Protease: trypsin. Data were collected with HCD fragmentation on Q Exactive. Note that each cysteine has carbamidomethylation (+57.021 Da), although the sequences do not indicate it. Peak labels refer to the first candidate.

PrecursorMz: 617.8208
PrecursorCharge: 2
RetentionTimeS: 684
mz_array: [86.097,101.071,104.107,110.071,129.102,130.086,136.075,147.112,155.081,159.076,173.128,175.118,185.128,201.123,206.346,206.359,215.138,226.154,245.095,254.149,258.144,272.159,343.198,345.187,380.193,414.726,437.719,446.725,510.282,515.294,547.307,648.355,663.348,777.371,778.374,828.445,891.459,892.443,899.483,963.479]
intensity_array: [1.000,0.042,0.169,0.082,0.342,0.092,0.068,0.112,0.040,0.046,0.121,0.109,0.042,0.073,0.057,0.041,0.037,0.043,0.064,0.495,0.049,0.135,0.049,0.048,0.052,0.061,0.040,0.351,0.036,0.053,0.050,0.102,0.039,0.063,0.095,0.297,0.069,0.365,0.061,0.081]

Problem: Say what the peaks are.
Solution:
- y1 +K, 147.11
- y5, 547.31
- y6 +T, 648.36
- y8 +PM(+15.99), 892.44
- y8^2, 446.73
- y9 +A, 963.48
- b2 +GT, 159.08
- b3 +I, 272.16
- b4 +A, 343.20
- y1-18, 129.10
- y1-17, 130.09
- y2-18, 258.14
- y8-64, 828.45
- y8-64^2, 414.73
- y8-18^2, 437.72
- y9-64, 899.48
- b3-18, 254.15
- internal IA, 185.13
- internal TI, 215.14
- internal PM(+15.99), 245.10
- immonium L/I, 86.10

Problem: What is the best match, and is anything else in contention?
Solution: GTIAPM(+15.99)TGTIEK
Estimated probability: 0.90
Also possible: GTIAP(+15.99)MTGTIEK 0.10
The doubt is over which residue is modified.

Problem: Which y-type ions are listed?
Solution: y1, y5, y6, y8 and y9.